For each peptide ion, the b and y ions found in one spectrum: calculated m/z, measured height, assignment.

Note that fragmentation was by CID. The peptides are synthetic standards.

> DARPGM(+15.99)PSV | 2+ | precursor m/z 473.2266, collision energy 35
187.071	4	b2+
205.118	3	y2+
249.127	1	b5++
302.171	82	y3+
343.172	41	b3+
371.171	4	b7++
380.195	5	y7++
414.687	92	b8++
440.225	1	b4+
449.206	2	y4+
497.247	2	b5+
506.228	1	y5+
603.281	36	y6+
644.282	100	b6+
741.335	1	b7+
759.382	11	y7+
828.367	5	b8+
830.419	1	y8+

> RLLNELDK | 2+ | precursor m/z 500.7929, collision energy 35
147.113	10	y1+
249.163	1	b4++
252.637	1	y4++
262.140	33	y2+
270.192	3	b2+
313.685	1	b5++
366.200	1	y6++
370.227	1	b6++
375.224	29	y3+
383.277	11	b3+
497.319	2	b4+
504.266	1	y4+
618.309	5	y5+
626.362	76	b5+
731.393	4	y6+
739.446	71	b6+
844.477	6	y7+
854.473	100	b7+

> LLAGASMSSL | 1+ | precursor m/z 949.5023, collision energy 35
298.213	1	b3+
306.166	4	y3+
355.234	8	b4+
426.271	14	b5+
437.206	7	y4+
513.303	32	b6+
524.238	22	y5+
595.276	6	y6+
644.344	66	b7+
652.297	35	y7+
723.334	100	y8+
731.376	53	b8+
818.408	62	b9+
836.418	10	y9+

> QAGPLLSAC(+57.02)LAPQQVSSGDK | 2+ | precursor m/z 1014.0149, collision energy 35
319.161	2	y3+
354.177	3	b4+
406.193	4	y4+
467.261	4	b5+
493.225	14	y5+
565.296	2	y11++
580.345	5	b6+
592.294	5	y6+
645.311	1	y12++
667.377	2	b7+
720.352	7	y7+
724.346	2	y14++
738.414	3	b8+
780.888	2	y15++
837.430	2	y16++
848.411	4	y8+
885.956	4	y17++
898.445	5	b9+
914.467	18	y18++
945.464	100	y9+
1016.501	1	y10+
1082.566	19	b11+
1129.585	12	y11+
1179.619	1	b12+
1289.615	15	y12+
1307.678	2	b13+
1360.653	11	y13+
1435.736	1	b14+
1447.685	38	y14+
1534.805	4	b15+
1560.769	5	y15+
1621.837	1	b16+
1765.890	1	b18+
1770.906	1	y17+
1827.927	1	y18+
1880.917	1	b19+

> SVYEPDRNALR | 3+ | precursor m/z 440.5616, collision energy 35
175.119	1	y1+
180.124	1	y3++
187.108	6	b2+
237.145	1	y4++
288.203	1	y2+
315.196	1	y5++
350.171	1	b3+
359.240	1	y3+
372.709	1	y6++
421.236	2	y7++
424.201	1	b7++
473.283	1	y4+
479.214	1	b4+
485.757	3	y8++
516.741	1	b9++
567.289	100	y9++
576.266	1	b5+
616.823	1	y10++
691.293	1	b6+
961.437	1	b8+

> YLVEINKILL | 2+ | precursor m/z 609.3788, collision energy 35
245.186	36	y2+
277.155	18	b2+
300.708	1	y5++
357.250	2	y6++
358.270	2	y3+
376.223	7	b3+
421.771	1	y7++
430.747	3	b7++
471.305	7	y8++
486.365	4	y4+
487.289	30	b8++
505.266	10	b4+
527.847	1	y9++
543.832	66	b9++
600.408	25	y5+
618.350	5	b5+
713.492	11	y6+
732.393	5	b6+
842.535	18	y7+
860.488	10	b7+
941.603	26	y8+
973.572	100	b8+
1054.687	1	y9+
1086.656	16	b9+

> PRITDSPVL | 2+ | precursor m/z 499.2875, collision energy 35
231.170	1	y2+
254.161	2	b2+
292.164	1	b5++
328.223	10	y3+
335.680	1	b6++
367.245	1	b3+
384.206	100	b7++
415.255	8	y4+
433.740	96	b8++
468.293	3	b4+
530.282	1	y5+
583.320	11	b5+
631.330	1	y6+
670.352	22	b6+
744.414	2	y7+
767.405	1	b7+
866.473	24	b8+
900.515	1	y8+

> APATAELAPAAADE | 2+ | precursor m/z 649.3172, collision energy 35
240.134	1	b3+
263.087	13	y2+
334.124	9	y3+
341.182	1	b4+
405.162	5	y4+
412.219	2	b5+
476.199	2	y5+
541.262	4	b6+
573.251	95	y6+
644.289	1	y7+
654.346	5	b7+
725.383	100	b8+
757.373	3	y8+
822.436	1	b9+
886.415	2	y9+
893.473	11	b10+
957.452	2	y10+
964.510	27	b11+
1035.547	32	b12+
1058.500	1	y11+
1129.537	1	y12+
1150.574	8	b13+
1226.590	1	y13+

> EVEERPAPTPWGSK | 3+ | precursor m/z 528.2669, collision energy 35
229.118	9	b2+
234.145	1	y2+
287.653	22	y5++
291.166	2	y3+
322.156	1	b5++
338.177	2	y6++
358.161	1	b3+
386.703	93	y7++
406.201	3	b7++
422.222	2	y8++
470.748	21	y9++
477.246	4	y4+
487.203	8	b4+
505.251	2	b9++
548.799	37	y10++
574.298	69	y5+
613.320	41	y11++
643.305	1	b5+
646.817	1	b11++
675.328	13	b12++
675.346	13	y6+
677.841	88	y12++
727.375	1	y13++
740.357	1	b6+
772.399	100	y7+
811.394	4	b7+
843.436	2	y8+
908.447	2	b8+
940.489	3	y9+

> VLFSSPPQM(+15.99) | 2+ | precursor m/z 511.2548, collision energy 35
166.053	16	y1+
213.160	4	b2+
294.112	1	y2+
360.228	11	b3+
391.165	4	y3+
447.260	14	b4+
488.217	100	y4+
534.292	50	b5+
575.249	11	y5+
631.345	3	b6+
662.281	7	y6+
728.398	1	b7+
809.350	6	y7+
856.456	30	b8+
922.434	1	y8+